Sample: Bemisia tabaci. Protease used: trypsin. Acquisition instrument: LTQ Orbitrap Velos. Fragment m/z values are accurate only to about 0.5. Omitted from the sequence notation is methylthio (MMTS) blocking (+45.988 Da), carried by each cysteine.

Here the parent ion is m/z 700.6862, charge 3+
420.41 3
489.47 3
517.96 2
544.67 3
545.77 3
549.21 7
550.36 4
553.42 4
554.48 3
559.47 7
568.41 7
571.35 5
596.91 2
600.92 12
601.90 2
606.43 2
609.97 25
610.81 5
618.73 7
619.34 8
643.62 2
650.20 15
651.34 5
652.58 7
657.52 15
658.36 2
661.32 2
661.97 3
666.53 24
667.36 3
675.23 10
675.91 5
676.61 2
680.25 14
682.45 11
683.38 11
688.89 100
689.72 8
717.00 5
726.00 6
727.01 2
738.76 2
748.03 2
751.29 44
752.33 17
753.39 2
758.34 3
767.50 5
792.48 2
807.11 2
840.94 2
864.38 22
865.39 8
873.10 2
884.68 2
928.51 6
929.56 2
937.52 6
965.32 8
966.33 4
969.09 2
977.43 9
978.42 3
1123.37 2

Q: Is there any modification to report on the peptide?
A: Nope.

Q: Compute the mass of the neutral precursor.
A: Evaluating 3 × (m/z − 1.00728) gives 2099.037 Da.

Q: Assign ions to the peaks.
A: 549.21: y5, 650.20: y6 +T, 751.29: y7 +T, 864.38: y8 +I, 965.32: y9 +T, 1123.37: y11 +GT, 937.52: y18²⁺, 606.43: b5, 792.48: b7 +GE, 618.73: b12²⁺, 675.23: b13²⁺ +I, 840.94: b16²⁺ +TTE, 609.97: b12-H2O²⁺, 666.53: b13-H2O²⁺, 977.43: b9 or b19²⁺, 651.34: y6+i, 752.33: y7+i, 865.39: y8+i, 966.33: y9+i

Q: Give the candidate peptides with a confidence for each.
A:
* LLELHGEGQGTTITTESGEK | 99%

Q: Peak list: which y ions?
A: y5, y6, y7, y8, y9, y11 and y18.

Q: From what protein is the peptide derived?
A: Small ribosomal subunit protein eS1 (BEMITA_LOCUS1929, A0A9P0EZI5), residues 231 to 250; the same sequence is also encoded elsewhere (other genes: 1).